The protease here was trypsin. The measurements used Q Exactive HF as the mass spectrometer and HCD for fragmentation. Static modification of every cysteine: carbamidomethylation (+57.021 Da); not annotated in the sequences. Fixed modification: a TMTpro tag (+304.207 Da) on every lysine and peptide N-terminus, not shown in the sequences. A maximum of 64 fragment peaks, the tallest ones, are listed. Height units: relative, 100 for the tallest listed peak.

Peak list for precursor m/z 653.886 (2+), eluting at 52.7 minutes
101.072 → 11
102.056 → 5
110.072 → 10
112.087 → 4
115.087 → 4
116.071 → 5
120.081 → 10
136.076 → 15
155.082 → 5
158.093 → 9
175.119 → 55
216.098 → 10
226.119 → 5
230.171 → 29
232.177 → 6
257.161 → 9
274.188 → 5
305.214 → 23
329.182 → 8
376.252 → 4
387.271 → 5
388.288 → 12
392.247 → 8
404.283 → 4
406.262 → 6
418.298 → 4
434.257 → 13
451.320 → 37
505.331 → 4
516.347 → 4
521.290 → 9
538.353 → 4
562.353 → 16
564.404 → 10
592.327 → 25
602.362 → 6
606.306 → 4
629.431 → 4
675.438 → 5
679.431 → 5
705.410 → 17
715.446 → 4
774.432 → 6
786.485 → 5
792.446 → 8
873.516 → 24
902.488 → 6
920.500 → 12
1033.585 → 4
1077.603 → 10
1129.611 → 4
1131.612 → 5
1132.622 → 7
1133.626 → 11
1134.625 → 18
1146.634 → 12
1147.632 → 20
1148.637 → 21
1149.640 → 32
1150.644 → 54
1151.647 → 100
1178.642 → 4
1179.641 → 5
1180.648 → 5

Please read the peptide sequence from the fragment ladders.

The precursor at m/z 653.886 with charge 2+ has a neutral mass of 1305.757 Da.

Starting from water plus a proton (19.018), the y series reads from the C-terminus:
y1 175.119: +156.101 = R
y2 274.188: +99.069 = V
y3 387.271: +113.083 = L/I
y5 602.362: +215.091 = possibly N + T, or Q + S
y6 715.446: +113.084 = L/I
y7 786.485: +71.039 = A
y8 873.516: +87.031 = S
MH+ - last y ion: 433.25 = E with the terminal +304.21

Beginning at a proton (1.007), read the b ions from the N-terminus:
b1 434.257: +433.250 = E with the terminal +304.21
b2 521.290: +87.033 = S
b3 592.327: +71.037 = A
b4 705.410: +113.083 = L/I
b5 792.446: +87.036 = S
b6 920.500: +128.054 = Q
b7 1033.585: +113.085 = L/I
From the final b ion to the full peptide (MH+, water subtracted): 255.17 = possibly R + V

Peptide match ESAISQIVR; calc. mass 1305.758 Da. Caveat: nothing in these steps tells L from I.

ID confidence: 0.99
Peaks accounted for:
imm Q	101.072
imm E	102.056
imm R-NH3	112.087
y(1)-NH3	158.093
y(1)	175.119
y(2)-NH3	257.161
y(2)	274.188
tag ion	305.214
int(ISQ)	329.182
y(3)	387.271
a(1)	406.262
b(1)	434.257
b(2)	521.290
b(3)	592.327
y(5)	602.362
b(4)	705.410
y(6)	715.446
b(5)-H2O	774.432
y(7)	786.485
b(5)	792.446
y(8)	873.516
b(6)-H2O	902.488
b(6)	920.500
b(7)	1033.585